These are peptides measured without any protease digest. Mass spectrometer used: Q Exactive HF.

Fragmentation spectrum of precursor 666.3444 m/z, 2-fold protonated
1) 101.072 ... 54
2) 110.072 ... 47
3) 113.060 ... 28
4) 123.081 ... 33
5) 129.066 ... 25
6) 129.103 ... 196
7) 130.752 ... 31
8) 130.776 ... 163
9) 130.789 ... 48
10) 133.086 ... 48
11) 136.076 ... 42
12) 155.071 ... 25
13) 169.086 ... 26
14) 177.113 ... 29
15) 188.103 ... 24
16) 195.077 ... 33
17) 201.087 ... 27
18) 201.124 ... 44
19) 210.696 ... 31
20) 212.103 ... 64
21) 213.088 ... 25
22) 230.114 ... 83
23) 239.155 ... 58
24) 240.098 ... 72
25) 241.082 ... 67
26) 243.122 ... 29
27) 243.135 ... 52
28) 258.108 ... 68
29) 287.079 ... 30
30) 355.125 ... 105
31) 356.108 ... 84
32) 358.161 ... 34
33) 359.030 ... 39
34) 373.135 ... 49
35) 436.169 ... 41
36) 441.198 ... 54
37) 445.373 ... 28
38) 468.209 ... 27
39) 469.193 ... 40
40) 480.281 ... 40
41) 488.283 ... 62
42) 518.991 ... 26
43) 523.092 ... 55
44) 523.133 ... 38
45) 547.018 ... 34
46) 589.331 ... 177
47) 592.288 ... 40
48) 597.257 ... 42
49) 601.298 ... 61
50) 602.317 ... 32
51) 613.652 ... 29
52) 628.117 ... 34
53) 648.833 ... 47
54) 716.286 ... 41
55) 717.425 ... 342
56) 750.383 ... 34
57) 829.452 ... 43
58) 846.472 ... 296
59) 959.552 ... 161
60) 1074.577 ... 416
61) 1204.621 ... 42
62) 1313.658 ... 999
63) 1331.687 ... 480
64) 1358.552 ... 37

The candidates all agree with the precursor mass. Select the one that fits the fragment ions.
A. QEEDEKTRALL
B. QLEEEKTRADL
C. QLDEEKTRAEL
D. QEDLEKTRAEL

Option D: QEDLEKTRAEL.

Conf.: 99%
What each peak is:
101.072  a1
201.087  AE internal
230.114  a2
240.098  b2-H2O
241.082  b2-NH3
243.135  y2-H2O
258.108  b2
355.125  b3-H2O
356.108  b3-NH3
358.161  EDL internal
373.135  b3
468.209  b4-H2O
469.193  b4-NH3
480.281  y8++
488.283  y4
589.331  y5
592.288  b10-NH3++
597.257  b5-H2O
602.317  y10++
717.425  y6
846.472  y7
959.552  y8
1074.577  y9
1331.687  precursor